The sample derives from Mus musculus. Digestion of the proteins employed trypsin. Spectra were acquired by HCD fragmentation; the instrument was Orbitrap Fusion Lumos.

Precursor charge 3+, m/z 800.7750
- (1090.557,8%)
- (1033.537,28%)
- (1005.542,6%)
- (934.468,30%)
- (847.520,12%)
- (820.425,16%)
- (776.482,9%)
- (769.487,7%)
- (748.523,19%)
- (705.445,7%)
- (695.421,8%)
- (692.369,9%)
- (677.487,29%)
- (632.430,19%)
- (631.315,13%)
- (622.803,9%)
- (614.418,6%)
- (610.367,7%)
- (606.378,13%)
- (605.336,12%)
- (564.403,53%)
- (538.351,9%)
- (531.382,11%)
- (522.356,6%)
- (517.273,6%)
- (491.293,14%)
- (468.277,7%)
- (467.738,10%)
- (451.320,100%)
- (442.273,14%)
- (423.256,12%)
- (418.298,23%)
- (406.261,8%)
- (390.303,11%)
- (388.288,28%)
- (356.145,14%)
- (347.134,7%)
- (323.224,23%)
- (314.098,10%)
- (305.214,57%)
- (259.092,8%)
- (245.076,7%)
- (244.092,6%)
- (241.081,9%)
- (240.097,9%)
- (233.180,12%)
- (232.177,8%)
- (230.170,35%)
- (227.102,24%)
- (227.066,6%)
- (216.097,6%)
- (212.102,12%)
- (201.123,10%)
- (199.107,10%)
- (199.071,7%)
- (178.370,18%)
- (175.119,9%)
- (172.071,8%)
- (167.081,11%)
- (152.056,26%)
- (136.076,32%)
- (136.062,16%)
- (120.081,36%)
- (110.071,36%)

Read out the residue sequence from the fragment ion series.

Neutral mass 2399.303 Da (precursor m/z 800.7750, 3+).

Series: y; read from: C-terminus; start: water plus a proton (19.018):
y1 451.320: +432.302 = K(+304.21)
y2 564.403: +113.083 = L/I
y3 677.487: +113.084 = L/I
y4 748.523: +71.036 = A
Difference between MH+ and the last y ion: 1651.79 = residues left unassigned

Take a proton (1.007) as the start and read the b series from the N-terminus:
b1 491.293: +490.286 = W with the terminal +304.21
b2 605.336: +114.043 = N
b3 692.369: +87.033 = S
b4 820.425: +128.056 = Q
b5 934.468: +114.043 = N
b6 1033.537: +99.069 = V
b7 1090.557: +57.020 = G

Between the cleavages of b 1090.557 and y 748.523, by the precursor mass: 562.24 = residues left unassigned

Reading, N- to C-terminus: (tmtpro)-WNSQNVG(562.24 Da)ALLK(tmtpro) (unresolved stretches are given as masses). L = Leu or Ile.

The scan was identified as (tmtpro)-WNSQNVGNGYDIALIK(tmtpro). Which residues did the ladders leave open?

Gap 562.24 -> NGYDI (562.239)
The whole peptide comes to 2399.309 Da, against 2399.303 measured.

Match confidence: firm, 99%
Peak annotations:
y1 451.320
y2 564.403
y3 677.487
y4 748.523
b1 491.293
b2 605.336
b3 692.369
b4 820.425
b5 934.468
b6 1033.537
b7 1090.557
a6 1005.542
immonium Y 136.076
intact tag 305.214